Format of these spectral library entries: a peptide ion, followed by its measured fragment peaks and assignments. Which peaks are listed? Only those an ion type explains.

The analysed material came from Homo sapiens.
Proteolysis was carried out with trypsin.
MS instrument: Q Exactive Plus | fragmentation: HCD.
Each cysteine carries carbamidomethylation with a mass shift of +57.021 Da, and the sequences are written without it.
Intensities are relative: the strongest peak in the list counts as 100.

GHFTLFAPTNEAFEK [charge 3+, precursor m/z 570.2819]
110.072[12.5] imm. H
120.081[100.0] imm. F
129.102[34.2] y1-18
130.086[18.1] y1-17
147.113[25.8] y1
195.088[19.4] b2
270.145[53.8] internal APT
443.202[15.8] b4
468.225[26.7] y8^2
538.276[25.0] b5-18
556.286[19.2] b5
703.355[22.3] b6
737.345[23.7] y6
774.397[15.5] b7
838.391[21.6] y7
935.442[29.0] y8
Probability: 99%